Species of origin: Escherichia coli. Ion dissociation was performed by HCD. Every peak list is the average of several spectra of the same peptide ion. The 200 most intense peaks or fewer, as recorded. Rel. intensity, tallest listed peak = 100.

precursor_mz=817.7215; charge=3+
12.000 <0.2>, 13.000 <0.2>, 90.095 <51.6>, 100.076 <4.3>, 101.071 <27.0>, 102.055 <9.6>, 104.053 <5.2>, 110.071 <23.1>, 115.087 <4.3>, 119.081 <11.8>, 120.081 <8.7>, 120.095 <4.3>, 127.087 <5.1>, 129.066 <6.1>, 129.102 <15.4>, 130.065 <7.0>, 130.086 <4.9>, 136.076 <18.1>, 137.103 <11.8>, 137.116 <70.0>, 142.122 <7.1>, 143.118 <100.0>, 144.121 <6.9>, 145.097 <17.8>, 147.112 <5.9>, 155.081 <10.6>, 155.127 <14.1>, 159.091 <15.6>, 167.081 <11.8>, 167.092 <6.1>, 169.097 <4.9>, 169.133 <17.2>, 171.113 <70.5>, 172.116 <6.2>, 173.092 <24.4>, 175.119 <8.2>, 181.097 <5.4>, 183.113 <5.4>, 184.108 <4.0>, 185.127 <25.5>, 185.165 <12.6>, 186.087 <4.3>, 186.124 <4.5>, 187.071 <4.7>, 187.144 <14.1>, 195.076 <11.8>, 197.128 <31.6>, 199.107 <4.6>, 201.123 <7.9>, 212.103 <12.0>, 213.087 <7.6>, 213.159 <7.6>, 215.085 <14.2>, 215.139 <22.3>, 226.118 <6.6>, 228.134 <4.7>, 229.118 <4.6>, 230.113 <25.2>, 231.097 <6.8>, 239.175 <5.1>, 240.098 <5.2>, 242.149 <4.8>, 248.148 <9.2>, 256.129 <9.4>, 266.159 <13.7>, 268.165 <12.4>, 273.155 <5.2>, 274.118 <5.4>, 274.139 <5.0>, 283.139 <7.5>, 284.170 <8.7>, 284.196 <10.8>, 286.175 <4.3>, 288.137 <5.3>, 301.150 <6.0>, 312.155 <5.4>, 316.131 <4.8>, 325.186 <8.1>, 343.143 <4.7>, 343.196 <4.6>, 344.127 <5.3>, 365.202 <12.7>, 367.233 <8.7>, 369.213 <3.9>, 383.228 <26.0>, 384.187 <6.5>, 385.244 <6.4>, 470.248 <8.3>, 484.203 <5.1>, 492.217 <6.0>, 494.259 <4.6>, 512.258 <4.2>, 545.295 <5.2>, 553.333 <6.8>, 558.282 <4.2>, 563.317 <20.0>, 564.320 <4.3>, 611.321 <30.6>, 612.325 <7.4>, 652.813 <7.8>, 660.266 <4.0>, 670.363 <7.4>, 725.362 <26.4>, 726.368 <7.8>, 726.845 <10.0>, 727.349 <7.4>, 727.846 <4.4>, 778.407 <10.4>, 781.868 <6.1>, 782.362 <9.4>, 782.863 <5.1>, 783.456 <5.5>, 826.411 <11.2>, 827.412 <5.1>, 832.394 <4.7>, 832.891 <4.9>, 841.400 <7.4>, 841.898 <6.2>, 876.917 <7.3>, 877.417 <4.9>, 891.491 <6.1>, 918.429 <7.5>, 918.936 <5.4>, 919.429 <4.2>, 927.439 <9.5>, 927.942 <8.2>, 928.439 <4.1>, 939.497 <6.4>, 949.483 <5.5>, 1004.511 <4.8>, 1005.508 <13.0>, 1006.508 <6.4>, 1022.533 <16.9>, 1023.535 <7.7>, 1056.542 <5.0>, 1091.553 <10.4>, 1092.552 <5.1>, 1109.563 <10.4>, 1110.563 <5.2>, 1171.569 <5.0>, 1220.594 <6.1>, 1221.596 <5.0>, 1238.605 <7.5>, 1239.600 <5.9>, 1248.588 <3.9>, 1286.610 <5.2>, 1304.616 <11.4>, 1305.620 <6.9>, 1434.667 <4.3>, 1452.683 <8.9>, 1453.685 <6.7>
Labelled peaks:
101.071 immonium Q
102.055 immonium E
104.053 immonium M
143.118 a2+
144.121 a2+ isotope
171.113 b2+
172.116 b2+ isotope
284.196 b3+
301.150 y4-NH3++
367.233 b4-H2O+
385.244 b4+
470.248 y3-NH3+
Proposed sequence: AVITAT[+114.0429]QMMESMITNPMPTR[+114.0429] (low, 60%)